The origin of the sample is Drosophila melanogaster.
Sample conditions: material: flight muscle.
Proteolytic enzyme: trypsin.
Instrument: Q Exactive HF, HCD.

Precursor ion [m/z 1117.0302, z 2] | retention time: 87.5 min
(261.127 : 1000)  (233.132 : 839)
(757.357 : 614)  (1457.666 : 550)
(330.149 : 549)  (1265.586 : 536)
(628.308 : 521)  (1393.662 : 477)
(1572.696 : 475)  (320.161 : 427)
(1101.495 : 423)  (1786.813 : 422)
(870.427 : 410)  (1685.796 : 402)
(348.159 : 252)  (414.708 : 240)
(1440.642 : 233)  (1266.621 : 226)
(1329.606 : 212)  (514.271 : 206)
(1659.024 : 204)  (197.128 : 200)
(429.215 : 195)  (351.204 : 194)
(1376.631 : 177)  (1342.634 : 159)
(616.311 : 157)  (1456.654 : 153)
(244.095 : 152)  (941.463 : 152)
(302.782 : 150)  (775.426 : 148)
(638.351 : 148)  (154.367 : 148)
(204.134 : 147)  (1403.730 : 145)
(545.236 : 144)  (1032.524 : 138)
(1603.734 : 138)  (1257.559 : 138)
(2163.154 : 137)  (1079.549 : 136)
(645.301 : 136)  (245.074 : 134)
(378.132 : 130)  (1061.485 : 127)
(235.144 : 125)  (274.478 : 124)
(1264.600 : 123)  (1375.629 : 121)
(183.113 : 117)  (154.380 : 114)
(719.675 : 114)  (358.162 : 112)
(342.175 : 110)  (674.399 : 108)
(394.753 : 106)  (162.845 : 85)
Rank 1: M[Oxidation]LSVTIDDLQC[Carbamidomethyl]AIENYFGK, almost certain
Elemental formula: C97H153N23O33S2 | Calculated mass: 2232.0443 Da | Precursor mass error: +0.7 ppm | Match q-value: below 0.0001
Assignments: {"y2": 204.134, "y3": 351.204, "y4": 514.271, "y5": 628.308, "y6": 757.357, "y7": 870.427, "y8": 941.463, "y9": 1101.495, "y11": 1342.634, "y12": 1457.666, "y13": 1572.696, "y14": 1685.796, "y15": 1786.813, "b2": 261.127, "b3": 348.159, "y12-NH3": 1440.642, "b2-CH4SO": 197.128, "b3-H2O": 330.149, "b4-H2O": 429.215, "a2": 233.132, "a3": 320.161}